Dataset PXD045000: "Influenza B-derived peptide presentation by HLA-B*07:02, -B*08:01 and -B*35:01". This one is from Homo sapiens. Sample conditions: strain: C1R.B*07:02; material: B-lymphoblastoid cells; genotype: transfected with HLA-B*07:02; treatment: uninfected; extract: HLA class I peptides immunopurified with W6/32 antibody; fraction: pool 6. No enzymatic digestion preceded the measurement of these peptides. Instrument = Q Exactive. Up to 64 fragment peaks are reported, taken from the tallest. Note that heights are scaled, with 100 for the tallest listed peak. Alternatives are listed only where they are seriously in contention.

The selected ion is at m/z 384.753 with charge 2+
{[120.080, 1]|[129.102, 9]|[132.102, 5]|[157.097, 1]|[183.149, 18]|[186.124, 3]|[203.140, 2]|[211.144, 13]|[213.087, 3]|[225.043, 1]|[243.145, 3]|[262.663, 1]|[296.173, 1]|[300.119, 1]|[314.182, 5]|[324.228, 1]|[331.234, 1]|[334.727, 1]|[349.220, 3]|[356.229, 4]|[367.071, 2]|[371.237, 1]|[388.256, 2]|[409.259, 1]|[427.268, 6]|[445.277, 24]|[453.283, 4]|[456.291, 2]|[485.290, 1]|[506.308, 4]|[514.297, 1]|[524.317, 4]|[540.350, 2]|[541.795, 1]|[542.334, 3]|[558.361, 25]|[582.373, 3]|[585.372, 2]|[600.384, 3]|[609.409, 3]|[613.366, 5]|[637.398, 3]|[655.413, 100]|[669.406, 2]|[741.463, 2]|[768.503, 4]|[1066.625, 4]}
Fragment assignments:
ion	m/z
y1	132.102
a2	183.149
internal GK	186.124
y2	203.140
b2	211.144
internal GGK	243.145
internal GGKA	314.182
b3	324.228
y3	331.234
internal LGGK	356.229
y4	388.256
y5	445.277
internal PLGGK	453.283
internal PLGGKA	524.317
y6	558.361
a7	609.409
b7	637.398
y7	655.413
precursor	768.503
Best hit: LPLGGKAL
Certainty: 0.99
Modified residues: none; Share of listed intensity explained: 77%; Bond coverage: 7 of 7; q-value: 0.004; Protein: Actin-related protein 10 (ACTR10, Q9NZ32); Observed mass: 767.491 Da; Order not fixed by the main ion series: none
Likely interfering peptide: SPDLKVRPEL (3+), giving b3 300.119, y4 514.297, y5 613.366, y6 741.463, y9 1066.625